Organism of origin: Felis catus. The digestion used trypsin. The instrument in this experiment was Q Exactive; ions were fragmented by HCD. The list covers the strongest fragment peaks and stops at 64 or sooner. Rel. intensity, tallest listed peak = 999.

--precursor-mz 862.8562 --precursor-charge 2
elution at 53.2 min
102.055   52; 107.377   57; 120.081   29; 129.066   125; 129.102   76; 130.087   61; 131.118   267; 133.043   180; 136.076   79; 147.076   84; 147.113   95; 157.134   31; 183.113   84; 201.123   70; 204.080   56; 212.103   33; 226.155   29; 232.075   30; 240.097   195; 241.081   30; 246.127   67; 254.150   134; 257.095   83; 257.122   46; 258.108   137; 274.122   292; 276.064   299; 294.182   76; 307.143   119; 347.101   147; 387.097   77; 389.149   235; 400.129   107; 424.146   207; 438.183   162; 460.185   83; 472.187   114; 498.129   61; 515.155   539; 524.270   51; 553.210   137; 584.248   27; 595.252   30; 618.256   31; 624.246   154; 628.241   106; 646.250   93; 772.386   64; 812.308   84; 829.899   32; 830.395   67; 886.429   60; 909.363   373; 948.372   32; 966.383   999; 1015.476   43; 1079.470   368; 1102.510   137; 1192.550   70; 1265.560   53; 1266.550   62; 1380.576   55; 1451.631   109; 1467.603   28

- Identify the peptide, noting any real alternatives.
  * EQC[Carbamidomethyl]DLLGPGMADMC[Carbamidomethyl]K: 0.99

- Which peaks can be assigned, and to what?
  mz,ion
102.06,a1
129.10,y1-H2O
130.09,y1-NH3
133.04,immonium C(cam)
147.11,y1
212.10,int GPG
240.10,b2-H2O
241.08,b2-NH3
258.11,b2
276.06,int C[Carbamidomethyl]D
307.14,y2
389.15,int C[Carbamidomethyl]DL
400.13,b3-H2O
438.18,y3
472.19,int PGMAD
515.16,b4-H2O
553.21,y4
618.26,a5
624.25,y5
628.24,b5-H2O
646.25,b5
812.31,y7
909.36,y8
948.37,y9-H2O
966.38,y9
1079.47,y10
1192.55,y11
1467.60,y13
Further peaks fit a co-eluting peptide: LC[Carbamidomethyl]ADYSENTFTEFK, charge 2, m/z 862.88; its peaks: b2 274.12, y2 294.18, b4 460.19, y4 524.27, y6 772.39, y7 886.43, y8 1015.48, y9 1102.51, y10 1265.56, y12 1451.63